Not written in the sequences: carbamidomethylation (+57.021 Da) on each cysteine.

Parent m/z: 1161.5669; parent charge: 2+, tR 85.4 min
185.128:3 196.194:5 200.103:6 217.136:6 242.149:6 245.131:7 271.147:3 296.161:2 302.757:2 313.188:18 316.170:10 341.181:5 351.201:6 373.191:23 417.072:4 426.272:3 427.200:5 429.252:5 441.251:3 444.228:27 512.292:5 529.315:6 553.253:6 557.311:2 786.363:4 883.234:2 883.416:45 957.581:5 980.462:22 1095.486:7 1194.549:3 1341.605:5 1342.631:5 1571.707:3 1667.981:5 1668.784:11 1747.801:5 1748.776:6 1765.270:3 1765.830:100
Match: MLQALPPTEFVDALNEAFCR, high, 99%
Modified residues: only the fixed ones
Molecular formula: C103H160N26O31S2
Calculated mass: 2321.1184 Da
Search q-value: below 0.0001
Residues the ladder does not order: M1-L2, T8-E9, A13-E16, A17-R20
Peak identities:
- AL internal, 185.128
- QA internal, 200.103
- a2, 217.136
- LQ internal, 242.149
- b2, 245.131
- PPT internal, 296.161
- LQA internal, 313.188
- b3, 373.191
- LQAL internal, 426.272
- b4-17, 427.200
- b4, 444.228
- a5, 529.315
- y4, 553.253
- b5, 557.311
- y13^2, 786.363
- y15^2, 883.416
- y8, 980.462
- y9, 1095.486
- y10, 1194.549
- y11, 1341.605
- y13, 1571.707
- y14, 1668.784
- y15-18, 1747.801
- y15-17, 1748.776
- y15, 1765.830

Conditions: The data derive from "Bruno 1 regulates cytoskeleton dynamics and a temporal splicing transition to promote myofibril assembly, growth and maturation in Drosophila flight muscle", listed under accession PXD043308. Taxon: Drosophila melanogaster. The sample: material: flight muscle. For digestion, trypsin was used. Measured on Q Exactive HF (HCD).